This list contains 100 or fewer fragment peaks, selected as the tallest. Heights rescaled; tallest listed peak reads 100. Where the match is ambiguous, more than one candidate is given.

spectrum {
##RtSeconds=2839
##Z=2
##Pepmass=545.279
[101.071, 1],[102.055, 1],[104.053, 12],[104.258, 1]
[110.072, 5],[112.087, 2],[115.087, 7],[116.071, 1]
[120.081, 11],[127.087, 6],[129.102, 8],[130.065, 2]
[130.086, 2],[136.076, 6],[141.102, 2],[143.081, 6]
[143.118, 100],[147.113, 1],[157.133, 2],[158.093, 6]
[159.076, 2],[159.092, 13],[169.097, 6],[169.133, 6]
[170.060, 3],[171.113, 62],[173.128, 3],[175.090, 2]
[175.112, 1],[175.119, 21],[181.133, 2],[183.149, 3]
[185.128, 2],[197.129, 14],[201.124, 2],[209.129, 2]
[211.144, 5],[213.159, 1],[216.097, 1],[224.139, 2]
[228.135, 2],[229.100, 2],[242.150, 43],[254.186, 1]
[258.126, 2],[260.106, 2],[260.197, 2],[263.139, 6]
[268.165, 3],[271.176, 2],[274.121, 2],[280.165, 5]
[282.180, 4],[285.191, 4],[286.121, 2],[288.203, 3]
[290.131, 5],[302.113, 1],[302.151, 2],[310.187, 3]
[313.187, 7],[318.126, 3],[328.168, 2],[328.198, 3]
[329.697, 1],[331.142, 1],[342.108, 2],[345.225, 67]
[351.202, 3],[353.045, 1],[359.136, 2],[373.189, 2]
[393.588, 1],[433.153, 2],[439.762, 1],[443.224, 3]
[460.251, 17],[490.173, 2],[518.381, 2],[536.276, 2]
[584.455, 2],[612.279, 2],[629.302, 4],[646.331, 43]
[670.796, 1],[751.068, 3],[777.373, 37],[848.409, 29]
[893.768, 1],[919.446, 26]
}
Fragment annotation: y1 +R 175.119; y2 +L 288.203; y3 +G 345.225; y4 +N[Deamidated] 460.251; y5 +W 646.331; y6 +M 777.373; y7 +A 848.409; y8 +A 919.446; b2 +GL 171.113; b3 +A 242.150; b4 +A 313.187; y1-17 158.093; y2-17 271.176; y3-17 328.198; y4-17 443.224; y5-17 629.302; b3-18 224.139; a2 143.118; a4 285.191; p-18(2+) 536.276; AA-28 internal 115.087; AA internal 143.081; LA-28 internal 157.133; LA internal 185.128; AAM internal 274.121; MW-28 internal 290.131; WN[Deamidated] internal 302.113; MW internal 318.126; WN[Deamidated]G internal 359.136; MWN[Deamidated] internal 433.153; MWN[Deamidated]G internal 490.173; M immonium 104.053; R-17 immonium 112.087; W immonium 159.092
Putative peptide: GLAAMWN[Deamidated]GLR
Posterior probability: 99%
Modifications: deamidation on N7
Chemical formula: C48H76N14O13S
Monoisotopic mass: 1088.5437 Da
Cleavages seen: 8 of 9
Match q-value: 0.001
Order taken from the database: G1-L2

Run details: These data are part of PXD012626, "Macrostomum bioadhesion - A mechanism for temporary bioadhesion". Species: Macrostomum lignano. Conditions of this sample: strain: DV1. Proteolysis was carried out with trypsin. For these measurements the instrument was Q Exactive and fragmentation was done by HCD.